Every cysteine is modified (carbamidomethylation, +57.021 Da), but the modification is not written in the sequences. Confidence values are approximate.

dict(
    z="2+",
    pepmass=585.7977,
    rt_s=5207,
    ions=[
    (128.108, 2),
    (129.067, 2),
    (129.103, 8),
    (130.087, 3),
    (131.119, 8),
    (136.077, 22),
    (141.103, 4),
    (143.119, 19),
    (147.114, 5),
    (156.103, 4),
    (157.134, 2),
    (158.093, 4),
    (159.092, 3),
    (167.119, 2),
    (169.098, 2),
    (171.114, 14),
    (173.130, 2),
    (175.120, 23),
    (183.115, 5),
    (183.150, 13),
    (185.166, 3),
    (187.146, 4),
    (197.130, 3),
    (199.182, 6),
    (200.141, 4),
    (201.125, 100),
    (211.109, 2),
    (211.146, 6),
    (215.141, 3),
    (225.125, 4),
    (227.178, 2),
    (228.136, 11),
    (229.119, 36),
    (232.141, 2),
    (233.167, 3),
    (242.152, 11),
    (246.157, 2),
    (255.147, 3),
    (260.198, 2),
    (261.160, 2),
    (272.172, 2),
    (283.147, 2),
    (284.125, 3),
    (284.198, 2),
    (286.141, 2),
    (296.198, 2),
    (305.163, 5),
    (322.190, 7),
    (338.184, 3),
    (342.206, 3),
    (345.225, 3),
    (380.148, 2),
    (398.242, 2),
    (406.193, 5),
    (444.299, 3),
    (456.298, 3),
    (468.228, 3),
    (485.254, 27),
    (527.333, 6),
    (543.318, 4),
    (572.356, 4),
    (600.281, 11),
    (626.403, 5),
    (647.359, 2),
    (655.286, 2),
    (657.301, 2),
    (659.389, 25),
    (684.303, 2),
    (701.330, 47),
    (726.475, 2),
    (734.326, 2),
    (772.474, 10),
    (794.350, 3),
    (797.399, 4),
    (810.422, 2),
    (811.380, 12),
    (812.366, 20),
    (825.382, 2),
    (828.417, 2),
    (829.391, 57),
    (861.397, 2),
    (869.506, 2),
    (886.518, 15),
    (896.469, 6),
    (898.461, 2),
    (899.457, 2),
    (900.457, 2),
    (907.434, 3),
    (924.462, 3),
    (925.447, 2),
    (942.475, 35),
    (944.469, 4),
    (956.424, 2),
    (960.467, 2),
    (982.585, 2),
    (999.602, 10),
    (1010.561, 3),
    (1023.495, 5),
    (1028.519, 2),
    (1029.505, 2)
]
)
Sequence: DIIQTDYFR [0.99]
Calculated mass: 1169.5717 Da
Mass error: +7.8 ppm
Intensity explained: 58%
Neutral mass: 1169.581 Da
Order not shown by the fragments: D1-I2
Matched peaks: y1 at 175.12, y2 at 322.19, y3 at 485.25, y4 at 600.28, y5 at 701.33, y6 at 829.39, y7 at 942.48, b2 at 229.12, b3 at 342.21, y1-17 at 158.09, y2-17 at 305.16, y3-17 at 468.23, y5-17 at 684.30, y6-18 at 811.38, y6-17 at 812.37, y6-18(2+) at 406.19, y7-18 at 924.46, y7-17 at 925.45, b2-18 at 211.11, a2 at 201.13, int(II-28) at 199.18, int(II) at 227.18, int(IQ) at 242.15, int(TDY) at 380.15, imm(Y) at 136.08
Probably mixed in: AVLNISQVVAR (2+), giving b2 at 171.11, y2 at 246.16, b3 at 284.20, y3 at 345.23, b4 at 398.24, y4 at 444.30, y5 at 572.36, y6 at 659.39, y7 at 772.47, y8 at 886.52, y9 at 999.60

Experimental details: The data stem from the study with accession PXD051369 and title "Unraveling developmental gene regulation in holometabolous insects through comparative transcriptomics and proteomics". Species: Bombyx mori. Experimental condition: material: whole animal; time: egg, freshly laid (white); stage: egg. Protease for the digest: trypsin. Instrument and fragmentation method: Orbitrap Exploris 480, HCD.